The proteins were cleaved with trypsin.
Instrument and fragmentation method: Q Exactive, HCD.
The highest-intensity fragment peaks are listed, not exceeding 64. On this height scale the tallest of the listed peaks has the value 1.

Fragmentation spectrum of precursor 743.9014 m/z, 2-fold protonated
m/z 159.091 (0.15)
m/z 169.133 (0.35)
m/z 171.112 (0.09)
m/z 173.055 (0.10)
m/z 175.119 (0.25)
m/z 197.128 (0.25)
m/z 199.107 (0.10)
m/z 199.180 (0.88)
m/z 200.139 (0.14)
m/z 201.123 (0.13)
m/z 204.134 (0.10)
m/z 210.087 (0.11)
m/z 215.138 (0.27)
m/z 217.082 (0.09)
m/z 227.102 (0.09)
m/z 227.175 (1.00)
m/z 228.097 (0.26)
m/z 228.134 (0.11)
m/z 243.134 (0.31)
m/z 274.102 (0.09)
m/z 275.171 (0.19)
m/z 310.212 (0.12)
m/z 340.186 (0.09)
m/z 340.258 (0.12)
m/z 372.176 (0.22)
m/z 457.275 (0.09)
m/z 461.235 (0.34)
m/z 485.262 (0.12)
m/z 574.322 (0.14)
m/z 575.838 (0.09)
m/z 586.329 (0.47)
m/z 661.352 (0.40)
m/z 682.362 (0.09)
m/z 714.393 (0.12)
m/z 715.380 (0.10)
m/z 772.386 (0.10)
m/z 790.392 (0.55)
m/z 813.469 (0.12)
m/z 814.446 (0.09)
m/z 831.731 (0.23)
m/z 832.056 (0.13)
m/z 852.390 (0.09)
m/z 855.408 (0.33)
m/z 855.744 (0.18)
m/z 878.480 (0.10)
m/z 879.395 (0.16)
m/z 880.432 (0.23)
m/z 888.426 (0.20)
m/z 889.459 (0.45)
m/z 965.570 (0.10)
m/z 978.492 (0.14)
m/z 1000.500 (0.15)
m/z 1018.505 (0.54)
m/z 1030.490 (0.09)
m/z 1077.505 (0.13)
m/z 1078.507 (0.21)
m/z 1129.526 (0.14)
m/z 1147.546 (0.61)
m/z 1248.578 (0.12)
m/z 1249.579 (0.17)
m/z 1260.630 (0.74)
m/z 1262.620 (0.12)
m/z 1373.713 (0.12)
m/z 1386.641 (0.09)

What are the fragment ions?
171.112 [internal-LG], 199.180 [a2], 201.123 [internal-SL], 204.134 [y2], 215.138 [internal-LE-28], 217.082 [internal-ES], 227.175 [b2], 243.134 [internal-LE], 275.171 [y3], 340.258 [b3], 372.176 [internal-LEQ[+0.9840]], 461.235 [y5], 485.262 [internal-LLEQ[+0.9840]], 574.322 [y6], 661.352 [y7], 772.386 [y8-18], 790.392 [y8], 889.459 [y9], 1000.500 [y10-18], 1018.505 [y10], 1129.526 [y11-18], 1147.546 [y11], 1260.630 [y12], 1373.713 [y13]

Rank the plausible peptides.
{"ILLEQ[+0.9840]VESLGEAGK": "99%"}

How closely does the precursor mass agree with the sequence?
Since the calculated m/z is 743.9036, the error works out to -3.0 ppm.

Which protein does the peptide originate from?
Luc7-like protein 3 (LOC104241773, A0A1U7XVR4, Nicotiana sylvestris), residues 140 to 153; the same sequence is also encoded elsewhere (other genes: 1).

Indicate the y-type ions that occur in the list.
y2, y3, y5, y6, y7, y8, y9, y10, y11, y12 and y13.